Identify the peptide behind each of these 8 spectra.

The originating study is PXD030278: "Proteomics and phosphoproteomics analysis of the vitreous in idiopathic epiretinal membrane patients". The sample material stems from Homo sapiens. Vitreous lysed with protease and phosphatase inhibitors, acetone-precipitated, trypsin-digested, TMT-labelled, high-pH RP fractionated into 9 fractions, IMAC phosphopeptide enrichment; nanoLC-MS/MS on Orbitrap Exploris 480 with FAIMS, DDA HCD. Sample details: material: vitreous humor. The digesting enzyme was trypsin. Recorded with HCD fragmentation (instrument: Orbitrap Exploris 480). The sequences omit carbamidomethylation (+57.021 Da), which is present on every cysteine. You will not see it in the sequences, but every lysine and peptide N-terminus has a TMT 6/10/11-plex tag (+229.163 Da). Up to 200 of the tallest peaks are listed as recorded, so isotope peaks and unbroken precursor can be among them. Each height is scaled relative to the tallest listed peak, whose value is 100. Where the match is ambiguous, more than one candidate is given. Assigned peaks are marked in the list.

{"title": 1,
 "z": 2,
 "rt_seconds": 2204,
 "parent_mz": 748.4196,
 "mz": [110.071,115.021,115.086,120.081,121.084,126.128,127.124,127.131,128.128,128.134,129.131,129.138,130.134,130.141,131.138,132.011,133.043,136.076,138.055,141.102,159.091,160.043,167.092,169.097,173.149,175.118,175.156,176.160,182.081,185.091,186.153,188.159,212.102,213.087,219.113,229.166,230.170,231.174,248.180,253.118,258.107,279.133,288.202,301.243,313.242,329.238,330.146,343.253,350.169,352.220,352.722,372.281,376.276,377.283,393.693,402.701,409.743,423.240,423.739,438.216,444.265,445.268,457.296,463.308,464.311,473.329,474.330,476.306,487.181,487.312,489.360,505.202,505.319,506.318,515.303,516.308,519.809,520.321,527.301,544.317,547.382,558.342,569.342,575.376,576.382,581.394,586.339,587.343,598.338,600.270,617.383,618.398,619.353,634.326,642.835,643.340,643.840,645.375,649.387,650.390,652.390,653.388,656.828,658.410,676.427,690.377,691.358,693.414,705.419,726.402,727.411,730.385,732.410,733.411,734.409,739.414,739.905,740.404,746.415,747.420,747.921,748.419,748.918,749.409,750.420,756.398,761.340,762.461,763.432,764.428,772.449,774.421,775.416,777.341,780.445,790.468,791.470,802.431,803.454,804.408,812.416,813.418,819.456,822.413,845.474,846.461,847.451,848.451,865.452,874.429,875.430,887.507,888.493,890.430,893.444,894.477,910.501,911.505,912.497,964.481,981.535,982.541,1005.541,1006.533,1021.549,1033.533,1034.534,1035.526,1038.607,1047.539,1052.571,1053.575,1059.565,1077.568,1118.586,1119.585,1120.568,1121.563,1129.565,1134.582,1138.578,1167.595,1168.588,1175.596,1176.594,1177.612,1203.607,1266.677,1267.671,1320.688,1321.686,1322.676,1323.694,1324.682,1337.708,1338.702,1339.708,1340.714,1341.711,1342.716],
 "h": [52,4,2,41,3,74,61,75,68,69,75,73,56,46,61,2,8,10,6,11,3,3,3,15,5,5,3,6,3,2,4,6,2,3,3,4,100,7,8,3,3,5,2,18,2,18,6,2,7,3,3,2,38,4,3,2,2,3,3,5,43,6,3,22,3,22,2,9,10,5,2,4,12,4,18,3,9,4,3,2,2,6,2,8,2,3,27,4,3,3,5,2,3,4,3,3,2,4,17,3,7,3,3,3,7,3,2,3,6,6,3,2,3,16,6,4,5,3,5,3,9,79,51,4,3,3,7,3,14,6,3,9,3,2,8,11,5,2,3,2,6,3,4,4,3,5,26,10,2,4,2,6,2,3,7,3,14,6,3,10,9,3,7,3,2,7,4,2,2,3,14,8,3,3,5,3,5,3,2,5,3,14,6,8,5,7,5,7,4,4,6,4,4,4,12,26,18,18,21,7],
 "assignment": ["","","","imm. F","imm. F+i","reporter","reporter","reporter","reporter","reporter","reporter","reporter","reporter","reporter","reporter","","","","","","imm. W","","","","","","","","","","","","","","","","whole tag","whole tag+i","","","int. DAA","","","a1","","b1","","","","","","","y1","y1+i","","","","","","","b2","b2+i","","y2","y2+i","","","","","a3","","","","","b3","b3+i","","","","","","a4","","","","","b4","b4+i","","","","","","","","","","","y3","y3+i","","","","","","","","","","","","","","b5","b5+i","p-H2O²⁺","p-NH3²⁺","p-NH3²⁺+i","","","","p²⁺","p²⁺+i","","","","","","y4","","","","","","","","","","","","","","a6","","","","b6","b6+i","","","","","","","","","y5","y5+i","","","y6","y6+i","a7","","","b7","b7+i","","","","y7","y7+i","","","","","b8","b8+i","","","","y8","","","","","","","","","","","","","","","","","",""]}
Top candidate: VDAAFNWSK (prob. 0.99)
PTMs: only the fixed ones; Share of listed intensity explained: 64%; Source protein: 72 kDa type IV collagenase (MMP2, P08253)

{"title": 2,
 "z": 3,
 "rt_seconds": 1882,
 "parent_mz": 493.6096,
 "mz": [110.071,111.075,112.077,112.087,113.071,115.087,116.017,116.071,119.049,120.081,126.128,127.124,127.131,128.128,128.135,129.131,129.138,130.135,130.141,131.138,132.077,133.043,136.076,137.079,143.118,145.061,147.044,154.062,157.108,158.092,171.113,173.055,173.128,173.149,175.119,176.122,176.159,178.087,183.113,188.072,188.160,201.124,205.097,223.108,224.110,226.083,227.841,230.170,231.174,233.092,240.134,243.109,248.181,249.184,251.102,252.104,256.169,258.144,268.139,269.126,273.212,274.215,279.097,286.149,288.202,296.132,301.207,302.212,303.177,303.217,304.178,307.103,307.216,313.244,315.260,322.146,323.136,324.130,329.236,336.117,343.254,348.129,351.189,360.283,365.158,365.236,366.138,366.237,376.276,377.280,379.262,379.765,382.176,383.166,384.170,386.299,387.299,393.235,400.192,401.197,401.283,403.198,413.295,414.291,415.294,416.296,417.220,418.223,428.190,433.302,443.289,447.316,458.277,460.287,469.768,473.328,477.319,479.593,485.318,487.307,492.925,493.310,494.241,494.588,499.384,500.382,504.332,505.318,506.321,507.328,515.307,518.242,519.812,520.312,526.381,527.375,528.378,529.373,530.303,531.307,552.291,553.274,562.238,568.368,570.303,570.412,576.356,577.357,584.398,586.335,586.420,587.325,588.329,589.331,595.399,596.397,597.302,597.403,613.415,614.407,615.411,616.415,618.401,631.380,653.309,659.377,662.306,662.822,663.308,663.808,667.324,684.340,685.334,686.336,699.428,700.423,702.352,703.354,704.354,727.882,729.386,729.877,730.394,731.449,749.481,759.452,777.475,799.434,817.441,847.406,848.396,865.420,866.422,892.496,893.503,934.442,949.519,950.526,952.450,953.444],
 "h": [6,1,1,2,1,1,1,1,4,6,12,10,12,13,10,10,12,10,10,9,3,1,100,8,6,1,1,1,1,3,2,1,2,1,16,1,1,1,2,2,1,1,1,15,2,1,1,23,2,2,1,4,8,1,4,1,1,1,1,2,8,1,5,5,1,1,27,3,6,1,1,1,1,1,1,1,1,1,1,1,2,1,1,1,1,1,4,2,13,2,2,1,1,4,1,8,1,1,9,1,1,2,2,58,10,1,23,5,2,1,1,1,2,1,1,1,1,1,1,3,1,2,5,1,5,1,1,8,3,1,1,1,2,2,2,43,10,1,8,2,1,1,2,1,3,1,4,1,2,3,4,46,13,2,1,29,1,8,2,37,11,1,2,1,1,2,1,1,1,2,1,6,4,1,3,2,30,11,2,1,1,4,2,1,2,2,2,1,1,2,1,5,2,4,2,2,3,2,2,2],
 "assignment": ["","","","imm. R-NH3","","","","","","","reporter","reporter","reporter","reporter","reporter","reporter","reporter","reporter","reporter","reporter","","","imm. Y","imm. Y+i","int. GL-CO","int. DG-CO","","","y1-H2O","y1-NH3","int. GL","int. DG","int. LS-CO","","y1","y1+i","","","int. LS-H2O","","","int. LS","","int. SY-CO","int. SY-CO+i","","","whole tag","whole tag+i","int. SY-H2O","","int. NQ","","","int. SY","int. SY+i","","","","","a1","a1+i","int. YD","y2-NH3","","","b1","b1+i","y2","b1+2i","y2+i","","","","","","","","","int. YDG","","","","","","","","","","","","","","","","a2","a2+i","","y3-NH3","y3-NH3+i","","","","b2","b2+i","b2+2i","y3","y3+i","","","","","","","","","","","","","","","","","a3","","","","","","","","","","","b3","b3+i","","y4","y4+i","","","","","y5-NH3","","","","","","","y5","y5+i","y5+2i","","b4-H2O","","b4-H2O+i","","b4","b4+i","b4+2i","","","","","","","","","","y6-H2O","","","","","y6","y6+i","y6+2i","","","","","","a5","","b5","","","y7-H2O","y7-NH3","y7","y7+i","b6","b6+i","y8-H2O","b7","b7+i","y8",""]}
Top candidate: ALLSYDGLNQR (prob. 0.99)
PTMs: only the fixed ones; Share of listed intensity explained: 79%; Source protein: Mammalian ependymin-related protein 1 (EPDR1, Q9UM22)

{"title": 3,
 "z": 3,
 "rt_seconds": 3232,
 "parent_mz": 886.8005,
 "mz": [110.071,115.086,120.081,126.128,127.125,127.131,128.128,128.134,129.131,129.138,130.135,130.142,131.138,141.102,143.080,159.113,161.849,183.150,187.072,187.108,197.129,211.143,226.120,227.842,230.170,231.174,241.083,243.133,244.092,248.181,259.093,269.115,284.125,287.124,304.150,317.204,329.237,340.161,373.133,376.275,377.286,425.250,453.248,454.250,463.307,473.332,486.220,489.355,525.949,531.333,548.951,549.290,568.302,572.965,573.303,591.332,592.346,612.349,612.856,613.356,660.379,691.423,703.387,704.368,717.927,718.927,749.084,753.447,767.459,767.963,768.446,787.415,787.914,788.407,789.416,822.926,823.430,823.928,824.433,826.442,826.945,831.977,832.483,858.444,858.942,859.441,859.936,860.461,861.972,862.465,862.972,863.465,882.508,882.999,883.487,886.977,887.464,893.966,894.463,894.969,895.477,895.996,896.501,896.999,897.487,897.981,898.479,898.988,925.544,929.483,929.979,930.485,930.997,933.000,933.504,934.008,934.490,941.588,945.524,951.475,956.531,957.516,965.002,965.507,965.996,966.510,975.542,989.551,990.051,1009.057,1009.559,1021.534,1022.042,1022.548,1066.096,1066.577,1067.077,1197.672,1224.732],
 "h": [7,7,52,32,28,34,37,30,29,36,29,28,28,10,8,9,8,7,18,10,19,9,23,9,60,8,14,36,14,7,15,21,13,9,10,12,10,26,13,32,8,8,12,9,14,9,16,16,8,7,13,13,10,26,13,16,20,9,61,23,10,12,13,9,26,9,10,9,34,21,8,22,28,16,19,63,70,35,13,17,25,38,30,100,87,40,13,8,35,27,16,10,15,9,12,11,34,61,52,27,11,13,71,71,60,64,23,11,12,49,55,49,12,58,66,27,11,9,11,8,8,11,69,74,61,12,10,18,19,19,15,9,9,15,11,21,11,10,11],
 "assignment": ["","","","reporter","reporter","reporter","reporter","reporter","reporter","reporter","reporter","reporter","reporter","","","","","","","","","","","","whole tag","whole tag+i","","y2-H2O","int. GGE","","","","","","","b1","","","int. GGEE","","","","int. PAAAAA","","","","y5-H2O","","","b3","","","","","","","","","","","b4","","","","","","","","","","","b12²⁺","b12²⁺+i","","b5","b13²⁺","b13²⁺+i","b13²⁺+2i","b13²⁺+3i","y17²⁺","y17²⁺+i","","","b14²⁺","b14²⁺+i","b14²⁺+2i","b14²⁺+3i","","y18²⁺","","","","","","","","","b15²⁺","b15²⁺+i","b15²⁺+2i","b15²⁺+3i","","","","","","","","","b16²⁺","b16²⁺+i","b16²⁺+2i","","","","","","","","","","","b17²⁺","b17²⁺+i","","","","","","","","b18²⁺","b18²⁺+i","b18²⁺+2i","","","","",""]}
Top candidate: SLTEEM[+15.9949]ALREPAAAAAALLGGEEI (prob. 0.99)
PTMs: oxidation on M6; Share of listed intensity explained: 47%; Source protein: Dickkopf-related protein 3 (DKK3, Q9UBP4)

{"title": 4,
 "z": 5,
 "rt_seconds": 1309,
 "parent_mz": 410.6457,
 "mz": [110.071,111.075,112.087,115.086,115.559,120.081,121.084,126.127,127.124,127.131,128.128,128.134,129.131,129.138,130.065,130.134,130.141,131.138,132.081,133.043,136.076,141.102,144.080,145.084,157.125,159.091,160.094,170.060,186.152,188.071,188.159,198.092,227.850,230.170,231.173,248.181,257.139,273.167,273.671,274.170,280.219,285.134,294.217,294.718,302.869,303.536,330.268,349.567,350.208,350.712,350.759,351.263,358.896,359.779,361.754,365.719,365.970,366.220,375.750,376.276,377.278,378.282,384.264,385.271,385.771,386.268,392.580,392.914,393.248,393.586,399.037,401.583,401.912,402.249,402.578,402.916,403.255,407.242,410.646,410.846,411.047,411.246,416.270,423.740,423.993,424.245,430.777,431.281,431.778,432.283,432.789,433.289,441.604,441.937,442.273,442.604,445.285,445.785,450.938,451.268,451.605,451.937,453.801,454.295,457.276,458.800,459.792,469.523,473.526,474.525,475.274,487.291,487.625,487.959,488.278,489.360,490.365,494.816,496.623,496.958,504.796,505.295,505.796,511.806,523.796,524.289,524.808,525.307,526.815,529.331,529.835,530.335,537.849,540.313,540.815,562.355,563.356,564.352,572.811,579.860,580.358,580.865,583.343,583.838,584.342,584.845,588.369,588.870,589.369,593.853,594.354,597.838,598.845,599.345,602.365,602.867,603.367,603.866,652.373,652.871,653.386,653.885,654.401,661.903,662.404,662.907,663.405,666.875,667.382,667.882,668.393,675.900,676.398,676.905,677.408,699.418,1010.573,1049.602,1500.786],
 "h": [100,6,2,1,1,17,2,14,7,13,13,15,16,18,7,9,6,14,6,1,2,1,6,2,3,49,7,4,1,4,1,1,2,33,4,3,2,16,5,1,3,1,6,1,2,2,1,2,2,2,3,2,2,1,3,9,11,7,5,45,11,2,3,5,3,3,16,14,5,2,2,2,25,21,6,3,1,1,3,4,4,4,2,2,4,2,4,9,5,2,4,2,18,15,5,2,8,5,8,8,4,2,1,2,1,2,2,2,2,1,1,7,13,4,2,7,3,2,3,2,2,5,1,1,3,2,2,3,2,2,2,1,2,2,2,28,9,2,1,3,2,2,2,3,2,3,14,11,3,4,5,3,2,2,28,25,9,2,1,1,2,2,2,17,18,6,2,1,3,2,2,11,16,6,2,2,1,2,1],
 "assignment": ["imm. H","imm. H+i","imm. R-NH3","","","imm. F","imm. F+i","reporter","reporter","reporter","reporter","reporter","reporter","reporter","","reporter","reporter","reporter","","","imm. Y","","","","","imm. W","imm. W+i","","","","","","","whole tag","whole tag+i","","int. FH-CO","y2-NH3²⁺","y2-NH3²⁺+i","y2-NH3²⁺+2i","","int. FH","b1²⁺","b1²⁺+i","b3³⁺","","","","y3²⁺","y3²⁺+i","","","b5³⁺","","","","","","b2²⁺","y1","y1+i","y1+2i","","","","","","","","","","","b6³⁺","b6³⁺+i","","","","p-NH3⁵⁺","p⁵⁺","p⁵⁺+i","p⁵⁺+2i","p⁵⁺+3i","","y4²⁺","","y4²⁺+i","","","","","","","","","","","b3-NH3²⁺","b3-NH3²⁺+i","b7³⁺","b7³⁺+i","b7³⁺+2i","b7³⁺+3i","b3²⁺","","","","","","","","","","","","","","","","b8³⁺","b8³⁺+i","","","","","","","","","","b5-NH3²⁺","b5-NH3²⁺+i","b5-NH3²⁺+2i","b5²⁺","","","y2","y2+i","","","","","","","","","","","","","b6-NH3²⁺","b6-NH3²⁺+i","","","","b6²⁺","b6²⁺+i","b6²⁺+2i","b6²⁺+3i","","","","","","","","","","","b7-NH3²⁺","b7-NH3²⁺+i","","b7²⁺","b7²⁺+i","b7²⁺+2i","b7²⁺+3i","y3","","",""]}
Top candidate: KYRPAEFHWK (prob. 0.99)
PTMs: only the fixed ones; Share of listed intensity explained: 64%; Source protein: Calsyntenin-1 (CLSTN1, O94985)

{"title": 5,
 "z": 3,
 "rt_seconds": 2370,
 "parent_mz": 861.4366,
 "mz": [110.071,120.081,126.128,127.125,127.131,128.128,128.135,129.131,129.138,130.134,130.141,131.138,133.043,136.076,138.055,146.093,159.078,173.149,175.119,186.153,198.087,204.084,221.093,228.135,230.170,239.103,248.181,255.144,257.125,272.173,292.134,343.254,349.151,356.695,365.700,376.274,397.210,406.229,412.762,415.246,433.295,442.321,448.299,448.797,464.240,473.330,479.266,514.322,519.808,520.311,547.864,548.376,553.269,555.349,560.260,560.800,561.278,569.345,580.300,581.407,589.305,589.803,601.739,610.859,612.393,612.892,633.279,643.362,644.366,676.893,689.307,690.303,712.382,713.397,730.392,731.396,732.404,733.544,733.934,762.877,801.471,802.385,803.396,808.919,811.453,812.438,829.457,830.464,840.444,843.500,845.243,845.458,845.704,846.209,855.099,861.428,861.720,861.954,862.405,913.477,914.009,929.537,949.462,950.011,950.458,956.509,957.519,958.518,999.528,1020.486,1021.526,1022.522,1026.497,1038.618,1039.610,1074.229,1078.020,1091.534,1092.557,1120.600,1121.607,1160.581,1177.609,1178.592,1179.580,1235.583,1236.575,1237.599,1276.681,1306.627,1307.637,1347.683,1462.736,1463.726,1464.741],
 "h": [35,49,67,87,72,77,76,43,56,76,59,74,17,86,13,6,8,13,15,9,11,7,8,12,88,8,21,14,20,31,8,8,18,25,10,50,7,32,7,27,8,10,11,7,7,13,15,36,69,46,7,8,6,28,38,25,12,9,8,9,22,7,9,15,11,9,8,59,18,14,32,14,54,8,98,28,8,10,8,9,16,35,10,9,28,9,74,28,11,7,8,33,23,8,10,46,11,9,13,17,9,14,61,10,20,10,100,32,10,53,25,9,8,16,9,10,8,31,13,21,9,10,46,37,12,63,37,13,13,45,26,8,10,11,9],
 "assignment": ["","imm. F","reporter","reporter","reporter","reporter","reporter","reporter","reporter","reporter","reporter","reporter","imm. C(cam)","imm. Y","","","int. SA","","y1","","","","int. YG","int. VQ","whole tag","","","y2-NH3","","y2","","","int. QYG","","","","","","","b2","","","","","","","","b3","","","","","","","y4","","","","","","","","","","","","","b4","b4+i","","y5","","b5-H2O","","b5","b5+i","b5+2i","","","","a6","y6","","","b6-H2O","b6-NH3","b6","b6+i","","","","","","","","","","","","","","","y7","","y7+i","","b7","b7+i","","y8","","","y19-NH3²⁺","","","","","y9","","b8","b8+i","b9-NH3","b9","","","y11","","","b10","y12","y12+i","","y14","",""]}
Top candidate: NAVESVQYGVAGSAAFLECQPR (prob. 0.99)
PTMs: only the fixed ones; Share of listed intensity explained: 64%; Source protein: Semaphorin-3F (SEMA3F, Q13275)

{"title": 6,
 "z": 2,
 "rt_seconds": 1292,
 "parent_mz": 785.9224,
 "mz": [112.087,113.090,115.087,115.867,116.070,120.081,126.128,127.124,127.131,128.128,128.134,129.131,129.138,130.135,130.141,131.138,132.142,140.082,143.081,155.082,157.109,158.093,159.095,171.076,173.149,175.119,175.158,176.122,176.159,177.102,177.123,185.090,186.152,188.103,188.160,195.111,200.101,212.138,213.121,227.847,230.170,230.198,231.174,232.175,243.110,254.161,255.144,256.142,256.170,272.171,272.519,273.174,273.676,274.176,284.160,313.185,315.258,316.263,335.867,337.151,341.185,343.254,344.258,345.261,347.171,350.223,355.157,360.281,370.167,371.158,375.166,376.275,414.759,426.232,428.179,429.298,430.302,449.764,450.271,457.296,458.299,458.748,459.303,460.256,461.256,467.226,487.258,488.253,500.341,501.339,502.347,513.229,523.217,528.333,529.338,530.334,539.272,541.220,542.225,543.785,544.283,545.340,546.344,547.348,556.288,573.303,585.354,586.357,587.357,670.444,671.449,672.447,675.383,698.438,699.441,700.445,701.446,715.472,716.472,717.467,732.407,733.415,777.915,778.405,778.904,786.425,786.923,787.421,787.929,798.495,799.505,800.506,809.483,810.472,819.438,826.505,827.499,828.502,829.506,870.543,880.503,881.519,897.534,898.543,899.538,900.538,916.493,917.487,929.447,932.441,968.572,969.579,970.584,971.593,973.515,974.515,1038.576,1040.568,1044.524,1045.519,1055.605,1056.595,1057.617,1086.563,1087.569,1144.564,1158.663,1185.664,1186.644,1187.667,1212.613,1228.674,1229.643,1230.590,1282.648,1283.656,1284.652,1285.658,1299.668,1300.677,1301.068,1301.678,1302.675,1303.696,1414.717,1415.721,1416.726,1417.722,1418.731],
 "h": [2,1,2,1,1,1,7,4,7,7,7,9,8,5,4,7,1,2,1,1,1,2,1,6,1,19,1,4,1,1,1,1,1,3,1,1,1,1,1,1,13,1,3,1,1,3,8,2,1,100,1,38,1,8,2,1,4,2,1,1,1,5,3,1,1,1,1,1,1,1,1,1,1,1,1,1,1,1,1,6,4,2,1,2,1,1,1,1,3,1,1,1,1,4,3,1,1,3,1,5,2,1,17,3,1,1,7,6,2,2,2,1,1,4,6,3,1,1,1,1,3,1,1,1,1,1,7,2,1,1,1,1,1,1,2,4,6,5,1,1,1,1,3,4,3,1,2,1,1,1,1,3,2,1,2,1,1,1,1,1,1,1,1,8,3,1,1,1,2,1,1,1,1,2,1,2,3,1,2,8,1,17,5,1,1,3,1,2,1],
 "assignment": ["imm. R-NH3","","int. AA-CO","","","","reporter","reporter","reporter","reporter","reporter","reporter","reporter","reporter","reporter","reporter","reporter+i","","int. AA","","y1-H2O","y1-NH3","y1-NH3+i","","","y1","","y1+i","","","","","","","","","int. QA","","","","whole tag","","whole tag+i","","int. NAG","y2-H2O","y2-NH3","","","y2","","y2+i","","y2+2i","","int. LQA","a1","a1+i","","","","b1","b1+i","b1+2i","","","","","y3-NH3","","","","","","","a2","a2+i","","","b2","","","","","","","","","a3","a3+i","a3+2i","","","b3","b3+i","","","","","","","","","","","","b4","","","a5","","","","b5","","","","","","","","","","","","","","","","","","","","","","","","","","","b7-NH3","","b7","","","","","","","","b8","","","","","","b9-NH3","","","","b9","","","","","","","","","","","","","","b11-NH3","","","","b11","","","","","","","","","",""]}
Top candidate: LNAGLQAASEDPR (prob. 0.99)
PTMs: only the fixed ones; Share of listed intensity explained: 58%; Source protein: Retinol-binding protein 3 (RBP3, P10745)

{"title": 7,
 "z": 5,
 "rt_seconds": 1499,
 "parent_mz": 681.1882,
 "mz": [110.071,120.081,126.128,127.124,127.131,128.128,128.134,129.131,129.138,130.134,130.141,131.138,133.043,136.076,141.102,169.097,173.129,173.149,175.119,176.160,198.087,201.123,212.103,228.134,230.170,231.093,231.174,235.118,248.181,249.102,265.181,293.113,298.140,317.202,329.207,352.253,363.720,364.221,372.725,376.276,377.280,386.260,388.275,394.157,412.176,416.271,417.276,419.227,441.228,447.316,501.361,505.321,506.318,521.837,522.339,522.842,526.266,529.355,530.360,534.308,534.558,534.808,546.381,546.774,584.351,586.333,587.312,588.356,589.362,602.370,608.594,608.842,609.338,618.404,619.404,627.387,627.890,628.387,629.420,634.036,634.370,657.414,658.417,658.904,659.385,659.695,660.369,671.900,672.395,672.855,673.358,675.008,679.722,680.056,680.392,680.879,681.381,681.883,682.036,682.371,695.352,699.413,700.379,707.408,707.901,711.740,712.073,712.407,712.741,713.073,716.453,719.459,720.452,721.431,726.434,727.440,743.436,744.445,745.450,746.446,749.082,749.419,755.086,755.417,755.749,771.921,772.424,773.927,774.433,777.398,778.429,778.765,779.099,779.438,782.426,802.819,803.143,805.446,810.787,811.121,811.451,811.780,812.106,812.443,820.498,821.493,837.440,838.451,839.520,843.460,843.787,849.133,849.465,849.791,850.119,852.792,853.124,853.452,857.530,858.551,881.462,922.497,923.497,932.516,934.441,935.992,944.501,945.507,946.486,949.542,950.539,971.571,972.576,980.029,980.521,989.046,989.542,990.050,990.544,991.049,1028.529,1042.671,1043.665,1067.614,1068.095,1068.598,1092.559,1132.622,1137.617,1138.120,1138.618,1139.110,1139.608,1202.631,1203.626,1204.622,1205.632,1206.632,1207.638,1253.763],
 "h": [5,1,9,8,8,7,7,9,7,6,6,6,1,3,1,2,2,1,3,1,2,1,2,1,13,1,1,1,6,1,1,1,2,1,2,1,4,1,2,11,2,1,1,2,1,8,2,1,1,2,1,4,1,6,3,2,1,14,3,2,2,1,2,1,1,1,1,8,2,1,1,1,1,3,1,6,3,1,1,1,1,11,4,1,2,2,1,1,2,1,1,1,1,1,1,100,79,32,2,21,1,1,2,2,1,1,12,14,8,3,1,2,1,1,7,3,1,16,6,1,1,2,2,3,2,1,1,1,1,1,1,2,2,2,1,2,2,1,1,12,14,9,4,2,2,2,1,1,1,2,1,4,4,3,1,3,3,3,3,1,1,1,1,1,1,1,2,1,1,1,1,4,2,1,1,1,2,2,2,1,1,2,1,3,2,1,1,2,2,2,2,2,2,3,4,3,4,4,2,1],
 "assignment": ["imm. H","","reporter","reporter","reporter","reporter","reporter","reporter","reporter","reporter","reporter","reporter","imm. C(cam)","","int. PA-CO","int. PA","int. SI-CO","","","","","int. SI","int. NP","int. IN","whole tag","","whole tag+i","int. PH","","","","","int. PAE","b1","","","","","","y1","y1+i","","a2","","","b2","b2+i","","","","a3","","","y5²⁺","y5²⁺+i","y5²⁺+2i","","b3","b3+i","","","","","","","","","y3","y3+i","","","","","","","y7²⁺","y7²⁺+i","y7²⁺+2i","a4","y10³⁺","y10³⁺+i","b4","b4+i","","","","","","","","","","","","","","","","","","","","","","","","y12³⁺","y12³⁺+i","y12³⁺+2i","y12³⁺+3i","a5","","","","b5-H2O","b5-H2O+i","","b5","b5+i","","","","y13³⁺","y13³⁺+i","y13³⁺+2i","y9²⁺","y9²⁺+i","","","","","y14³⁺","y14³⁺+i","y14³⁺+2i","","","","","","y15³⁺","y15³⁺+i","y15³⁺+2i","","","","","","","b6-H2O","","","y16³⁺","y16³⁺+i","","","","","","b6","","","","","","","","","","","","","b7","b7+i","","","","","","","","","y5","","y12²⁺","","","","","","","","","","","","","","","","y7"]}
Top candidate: SVLQSINPAEPHKECPNPKPDK (prob. 0.99)
PTMs: only the fixed ones; Share of listed intensity explained: 44%; Source protein: Semaphorin-7A (SEMA7A, O75326)

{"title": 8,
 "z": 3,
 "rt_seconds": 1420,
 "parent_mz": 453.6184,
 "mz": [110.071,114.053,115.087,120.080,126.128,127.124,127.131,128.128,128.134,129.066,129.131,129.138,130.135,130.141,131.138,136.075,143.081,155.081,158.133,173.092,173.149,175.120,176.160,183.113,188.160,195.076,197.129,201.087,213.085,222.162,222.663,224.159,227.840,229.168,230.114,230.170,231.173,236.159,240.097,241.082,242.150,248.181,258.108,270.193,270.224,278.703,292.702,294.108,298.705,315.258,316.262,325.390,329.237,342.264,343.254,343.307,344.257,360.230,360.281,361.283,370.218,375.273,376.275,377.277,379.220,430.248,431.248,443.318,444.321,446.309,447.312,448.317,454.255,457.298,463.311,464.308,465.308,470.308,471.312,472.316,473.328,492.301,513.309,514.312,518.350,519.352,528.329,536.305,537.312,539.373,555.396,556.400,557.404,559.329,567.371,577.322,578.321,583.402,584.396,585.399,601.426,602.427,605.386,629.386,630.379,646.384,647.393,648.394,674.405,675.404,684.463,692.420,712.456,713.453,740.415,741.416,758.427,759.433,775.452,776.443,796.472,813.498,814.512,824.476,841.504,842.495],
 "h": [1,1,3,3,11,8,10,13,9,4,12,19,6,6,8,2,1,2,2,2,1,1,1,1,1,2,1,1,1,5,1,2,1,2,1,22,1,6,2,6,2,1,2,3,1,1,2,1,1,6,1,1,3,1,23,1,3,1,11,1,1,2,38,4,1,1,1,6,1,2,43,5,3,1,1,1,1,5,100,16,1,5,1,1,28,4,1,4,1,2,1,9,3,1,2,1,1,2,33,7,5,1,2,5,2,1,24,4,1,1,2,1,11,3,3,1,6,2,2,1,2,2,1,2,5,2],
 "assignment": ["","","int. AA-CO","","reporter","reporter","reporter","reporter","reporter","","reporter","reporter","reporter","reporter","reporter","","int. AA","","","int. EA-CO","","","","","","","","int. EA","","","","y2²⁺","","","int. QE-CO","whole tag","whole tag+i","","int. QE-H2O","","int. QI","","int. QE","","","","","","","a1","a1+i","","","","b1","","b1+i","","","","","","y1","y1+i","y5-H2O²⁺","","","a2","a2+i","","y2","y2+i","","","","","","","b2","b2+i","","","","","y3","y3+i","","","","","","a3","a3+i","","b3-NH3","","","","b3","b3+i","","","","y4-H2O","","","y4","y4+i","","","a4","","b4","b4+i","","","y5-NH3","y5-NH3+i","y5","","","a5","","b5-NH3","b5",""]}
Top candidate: IQIQEAAK (prob. 0.99)
PTMs: only the fixed ones; Share of listed intensity explained: 80%; Source protein: Testican-2 (SPOCK2, Q92563)